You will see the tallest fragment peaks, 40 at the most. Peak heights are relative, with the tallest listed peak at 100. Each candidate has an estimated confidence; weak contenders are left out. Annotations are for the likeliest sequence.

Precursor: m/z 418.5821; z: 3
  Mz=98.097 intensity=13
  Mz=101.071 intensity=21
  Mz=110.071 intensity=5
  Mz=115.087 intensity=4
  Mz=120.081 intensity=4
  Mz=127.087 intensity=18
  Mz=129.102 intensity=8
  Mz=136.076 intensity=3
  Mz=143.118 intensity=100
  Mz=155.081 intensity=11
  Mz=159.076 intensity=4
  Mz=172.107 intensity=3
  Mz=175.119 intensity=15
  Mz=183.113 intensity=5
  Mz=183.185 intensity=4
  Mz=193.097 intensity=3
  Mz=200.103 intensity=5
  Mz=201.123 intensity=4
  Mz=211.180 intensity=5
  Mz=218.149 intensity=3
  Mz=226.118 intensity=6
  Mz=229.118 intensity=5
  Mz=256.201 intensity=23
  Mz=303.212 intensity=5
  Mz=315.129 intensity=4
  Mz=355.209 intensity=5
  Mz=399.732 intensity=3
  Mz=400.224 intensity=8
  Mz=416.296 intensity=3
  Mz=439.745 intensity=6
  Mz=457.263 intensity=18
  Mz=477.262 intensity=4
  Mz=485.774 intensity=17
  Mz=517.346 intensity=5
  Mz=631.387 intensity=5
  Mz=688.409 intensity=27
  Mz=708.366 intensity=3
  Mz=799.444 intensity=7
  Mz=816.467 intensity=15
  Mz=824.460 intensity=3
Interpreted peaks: 175.119 -> y1; 303.212 -> y2; 416.296 -> y3; 517.346 -> y4; 631.387 -> y5; 688.409 -> y6; 816.467 -> y7; 457.263 -> y8++; 485.774 -> y9++; 799.444 -> y7-NH3; 399.732 -> y7-H2O++; 400.224 -> y7-NH3++; 477.262 -> y9-NH3++; 143.118 -> a1; 256.201 -> a2; 127.087 -> internal-GP-CO; 155.081 -> internal-GP; 226.118 -> internal-PQ; 101.071 -> imm(Q)
Top hit: [Carbamidomethyl]-ILGPQGNTIKR
Confidence: 0.70

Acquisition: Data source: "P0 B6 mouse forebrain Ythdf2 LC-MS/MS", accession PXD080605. Organism: Mus musculus. Recorded for this sample: strain: C57BL/6; material: forebrain; time: postnatal day 0; genotype: wild type; treatment: Ythdf2 antibody pull-down; extract: co-immunoprecipitation, in-gel digest. Proteolysis was carried out with trypsin. Spectra were acquired by HCD fragmentation; the instrument was Q Exactive Plus.